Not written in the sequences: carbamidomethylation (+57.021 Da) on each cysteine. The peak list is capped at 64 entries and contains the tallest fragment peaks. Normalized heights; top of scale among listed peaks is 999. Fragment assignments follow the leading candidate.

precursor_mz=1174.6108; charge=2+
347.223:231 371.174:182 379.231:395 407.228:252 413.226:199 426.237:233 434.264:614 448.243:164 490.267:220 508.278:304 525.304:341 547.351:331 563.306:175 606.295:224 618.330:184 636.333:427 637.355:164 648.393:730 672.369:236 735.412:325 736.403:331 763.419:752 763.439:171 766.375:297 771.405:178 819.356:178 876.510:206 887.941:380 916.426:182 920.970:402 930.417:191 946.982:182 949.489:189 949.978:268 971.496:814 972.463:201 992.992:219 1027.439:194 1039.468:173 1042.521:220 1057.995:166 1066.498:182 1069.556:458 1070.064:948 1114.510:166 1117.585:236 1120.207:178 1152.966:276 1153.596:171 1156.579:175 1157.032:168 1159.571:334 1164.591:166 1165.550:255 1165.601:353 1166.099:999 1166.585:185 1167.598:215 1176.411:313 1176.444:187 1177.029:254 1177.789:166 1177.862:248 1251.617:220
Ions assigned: 434.264 y4, 547.351 y5 +I, 648.393 y6 +T, 763.419 y7 +D, 876.510 y8 +I, 1251.617 y11 +DEM, 920.970 y16²⁺, 971.496 y17²⁺ +T, 1069.556 y19²⁺ +PV, 407.228 b4, 508.278 b5 +T, 636.333 b6 +Q, 735.412 b7 +V, 490.267 b5-H2O, 618.330 b6-H2O, 992.992 b18-NH3²⁺, 1042.521 b19-NH3²⁺, 379.231 a4, 1165.601 parent-H2O²⁺, 1166.099 parent-NH3²⁺, 426.237 PVTQ internal, 525.304 PVTQV internal, 672.369 PVTQVF internal, 1070.064 y19²⁺ isotope
Peptide call: [-17.0265]-QVPVTQVFSKDEMIDTISVTK
Conf.: 99%
Modified residues: cyclisation to pyroglutamate on the N-terminus
Calculated mass: 2347.1981 Da
Precursor error: +3.8 ppm
Share of listed intensity explained: 55%
Backbone bonds with an ion: 11 of 20
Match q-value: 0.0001
Neutral mass: 2347.207 Da
Residues whose order the peaks leave open: Q1-V2, P3-V4, F8-K10, D11-M13, S18-K21

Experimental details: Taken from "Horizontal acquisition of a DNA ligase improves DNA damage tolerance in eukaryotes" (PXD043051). Source organism: Adineta vaga. Sample conditions: material: whole animal soluble protein extract. Proteins were proteolysed with trypsin. Source instrument: timsTOF Pro.